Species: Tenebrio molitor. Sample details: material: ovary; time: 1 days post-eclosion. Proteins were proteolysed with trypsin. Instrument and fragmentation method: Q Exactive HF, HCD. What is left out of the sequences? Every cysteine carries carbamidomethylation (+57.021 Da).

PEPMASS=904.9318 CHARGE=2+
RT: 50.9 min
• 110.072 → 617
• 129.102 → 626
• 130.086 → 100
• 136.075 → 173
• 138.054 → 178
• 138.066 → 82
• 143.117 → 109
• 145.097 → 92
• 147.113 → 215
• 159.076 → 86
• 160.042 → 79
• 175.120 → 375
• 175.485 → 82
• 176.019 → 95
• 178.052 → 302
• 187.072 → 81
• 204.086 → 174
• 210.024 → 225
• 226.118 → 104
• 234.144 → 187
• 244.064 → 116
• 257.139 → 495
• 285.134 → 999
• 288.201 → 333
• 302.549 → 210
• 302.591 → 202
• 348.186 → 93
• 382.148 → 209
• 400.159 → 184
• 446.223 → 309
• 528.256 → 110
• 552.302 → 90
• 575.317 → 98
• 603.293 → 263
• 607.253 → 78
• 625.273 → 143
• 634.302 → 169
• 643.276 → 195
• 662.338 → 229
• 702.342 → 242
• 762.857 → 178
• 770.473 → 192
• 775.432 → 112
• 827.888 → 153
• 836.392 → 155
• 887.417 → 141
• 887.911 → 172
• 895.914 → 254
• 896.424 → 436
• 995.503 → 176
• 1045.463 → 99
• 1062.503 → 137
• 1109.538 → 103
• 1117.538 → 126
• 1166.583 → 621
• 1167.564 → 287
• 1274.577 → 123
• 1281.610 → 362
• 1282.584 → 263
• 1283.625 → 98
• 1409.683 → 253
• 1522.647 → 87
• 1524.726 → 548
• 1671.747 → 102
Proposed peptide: HFDKDGNGYISSAELR
Confidence in the match: 99%
Elemental formula: C78H117N23O27
Calculated monoisotopic mass: 1807.8489 Da
Precursor mass error: +0.1 ppm
Share of listed intensity explained: 55%
Bonds covered: 12 of 15
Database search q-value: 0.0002
Protein's organism: Tenebrio molitor
Neutral mass: 1807.849 Da
Fragment annotation: {"y1": 175.120, "y2": 288.201, "y5": 575.317, "y6": 662.338, "y7": 775.432, "y9": 995.503, "y10": 1109.538, "y11": 1166.583, "y12": 1281.610, "y13": 1409.683, "y14": 1524.726, "y14++": 762.857, "y15++": 836.392, "b2": 285.134, "b3": 400.159, "b4": 528.256, "b5": 643.276, "y15-NH3++": 827.888, "b3-H2O": 382.148, "b5-H2O": 625.273, "a2": 257.139, "p-H2O++": 895.914, "p-NH3++": 896.424, "int. SA": 159.076, "imm H": 110.072, "imm Y": 136.075}